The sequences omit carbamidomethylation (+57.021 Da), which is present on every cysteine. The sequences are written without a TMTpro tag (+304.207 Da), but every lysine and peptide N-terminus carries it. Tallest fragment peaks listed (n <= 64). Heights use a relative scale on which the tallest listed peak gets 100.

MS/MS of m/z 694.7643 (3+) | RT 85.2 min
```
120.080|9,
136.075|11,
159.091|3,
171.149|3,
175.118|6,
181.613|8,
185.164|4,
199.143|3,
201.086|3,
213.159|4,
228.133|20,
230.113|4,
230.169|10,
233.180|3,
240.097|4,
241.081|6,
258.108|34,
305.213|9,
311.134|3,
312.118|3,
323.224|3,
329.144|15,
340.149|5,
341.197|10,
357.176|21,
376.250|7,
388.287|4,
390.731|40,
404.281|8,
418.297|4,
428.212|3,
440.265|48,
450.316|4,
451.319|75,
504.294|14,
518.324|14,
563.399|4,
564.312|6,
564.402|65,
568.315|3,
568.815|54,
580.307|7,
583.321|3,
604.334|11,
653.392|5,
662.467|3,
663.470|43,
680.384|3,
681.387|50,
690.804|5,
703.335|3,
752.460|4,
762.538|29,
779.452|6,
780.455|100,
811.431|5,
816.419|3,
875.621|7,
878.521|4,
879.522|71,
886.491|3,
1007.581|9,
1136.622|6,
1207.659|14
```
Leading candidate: VNYVVQEAIVVIK - 99%
PTMs: only the fixed ones
Theoretical neutral mass: 2081.2746 Da
Mass error: -1.7 ppm
Explained intensity: 67%
Bonds covered: 12 of 12
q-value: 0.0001
Measured neutral mass: 2081.271 Da
Order taken from the database: none
Explained peaks:
- b4, 780.455
- y1, 451.319
- b5, 879.522
- y2, 564.402
- b3, 681.387
- y3, 663.470
- int(QE), 258.108
- y4, 762.538
- int(VQE), 357.176
- int(VQ), 228.133
- int(QEA), 329.144
- b2, 518.324
- b8, 1207.659
- immonium Y, 136.075
- cleaved tag, 305.213
- b6, 1007.581
- b1, 404.281
- y5, 875.621
- b7, 1136.622
- a3, 653.392
- a4, 752.460
- int(QE-H2O), 240.097
- int(IV), 213.159
- int(QE-CO), 230.113
- int(IV-CO), 185.164
- int(VQEA), 428.212
- int(VV-CO), 171.149
- int(VV), 199.143
- int(EA), 201.086
- int(QEA-H2O), 311.134

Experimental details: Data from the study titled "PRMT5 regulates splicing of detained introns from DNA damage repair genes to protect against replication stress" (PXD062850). The material is from Homo sapiens. The sample was digested using trypsin. Run on Orbitrap Eclipse, fragmented with HCD.